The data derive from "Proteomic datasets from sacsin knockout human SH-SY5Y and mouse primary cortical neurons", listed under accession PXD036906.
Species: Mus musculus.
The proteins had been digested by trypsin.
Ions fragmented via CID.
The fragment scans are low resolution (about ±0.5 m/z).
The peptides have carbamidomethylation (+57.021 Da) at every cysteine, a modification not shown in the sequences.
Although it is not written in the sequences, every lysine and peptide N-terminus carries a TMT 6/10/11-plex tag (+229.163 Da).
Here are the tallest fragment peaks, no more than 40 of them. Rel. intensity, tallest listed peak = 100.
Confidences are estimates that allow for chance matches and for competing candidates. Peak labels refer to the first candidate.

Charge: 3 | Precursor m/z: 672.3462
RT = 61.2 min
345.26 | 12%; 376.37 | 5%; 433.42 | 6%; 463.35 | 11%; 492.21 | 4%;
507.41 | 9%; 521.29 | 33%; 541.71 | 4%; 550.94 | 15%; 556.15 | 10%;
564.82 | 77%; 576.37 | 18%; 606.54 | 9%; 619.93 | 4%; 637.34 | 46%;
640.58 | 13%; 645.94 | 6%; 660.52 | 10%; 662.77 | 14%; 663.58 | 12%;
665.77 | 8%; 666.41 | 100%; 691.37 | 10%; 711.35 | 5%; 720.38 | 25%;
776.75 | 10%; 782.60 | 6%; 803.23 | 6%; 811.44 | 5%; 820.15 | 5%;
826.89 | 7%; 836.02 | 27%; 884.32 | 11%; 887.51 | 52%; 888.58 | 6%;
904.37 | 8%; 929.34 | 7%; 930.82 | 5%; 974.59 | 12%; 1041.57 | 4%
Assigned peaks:
m/z 345.26: b_1
m/z 376.37: y_1
m/z 463.35: y_2
m/z 521.29: b_7 2+
m/z 564.82: b_8 2+
m/z 576.37: y_3
m/z 662.77: b_10 2+
m/z 666.41: p-H2O 3+
m/z 691.37: y_4
m/z 711.35: b_11-H2O 2+
m/z 720.38: b_11 2+
m/z 776.75: b_12 2+
m/z 811.44: b_13-H2O 2+
m/z 826.89: y_13-H2O 2+
m/z 836.02: y_13 2+
m/z 887.51: y_6
m/z 888.58: y_6 iso1
m/z 904.37: b_6
m/z 974.59: y_7
m/z 1041.57: b_7
Peptide call: N(+0.98)GVNCEHSPVDLSK
Conf.: 98%
Modified residues: deamidation on N1
Theoretical neutral mass: 2014.0195 Da
Protein match: Electroneutral sodium bicarbonate exchanger 1 (Slc4a8, Q8JZR6)
Residues: 270-283
Protein's organism: Mus musculus
Neutral mass: 2014.017 Da
Order taken from the database: G2-E6, P9-V10